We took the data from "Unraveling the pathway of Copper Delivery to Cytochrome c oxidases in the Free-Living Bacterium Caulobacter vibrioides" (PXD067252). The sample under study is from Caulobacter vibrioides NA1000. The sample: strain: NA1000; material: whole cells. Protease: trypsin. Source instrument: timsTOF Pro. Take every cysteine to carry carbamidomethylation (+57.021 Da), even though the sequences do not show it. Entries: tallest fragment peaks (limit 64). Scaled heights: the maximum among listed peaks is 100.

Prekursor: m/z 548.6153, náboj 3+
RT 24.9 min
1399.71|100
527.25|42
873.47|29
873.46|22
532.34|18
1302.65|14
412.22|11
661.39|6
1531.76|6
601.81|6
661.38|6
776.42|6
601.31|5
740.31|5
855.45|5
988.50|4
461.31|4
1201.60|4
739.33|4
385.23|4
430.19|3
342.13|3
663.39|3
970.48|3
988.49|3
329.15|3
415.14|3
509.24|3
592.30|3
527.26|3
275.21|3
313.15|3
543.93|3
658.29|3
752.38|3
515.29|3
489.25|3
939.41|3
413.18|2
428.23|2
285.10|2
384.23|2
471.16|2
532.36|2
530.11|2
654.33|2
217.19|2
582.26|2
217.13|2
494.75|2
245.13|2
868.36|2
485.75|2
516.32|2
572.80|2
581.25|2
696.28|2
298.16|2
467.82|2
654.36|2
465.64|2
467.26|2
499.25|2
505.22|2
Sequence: IMPTGGVDPDEASVKK, 99%
Mods: none
Theoretical neutral mass: 1642.8236 Da
Intensity explained: 69%
Backbone bonds with an ion: 11 of 15
Fragment ions:
ion	m/z
b2	245.13
y2	275.21
internal-PTGG	313.15
internal-PDE	342.13
internal-PTGGV	412.22
y8-H2O^2	428.23
y4	461.31
y9-H2O^2	485.75
y9^2	494.75
internal-PTGGVD	527.25
y5	532.34
y11^2	572.80
y12-H2O^2	592.30
y12^2	601.31
y12^2 isotope	601.81
y6	661.39
y7	776.42
y8-H2O	855.45
y8	873.47
y9-H2O	970.48
y9	988.49
y12	1201.60
y13	1302.65
y14	1399.71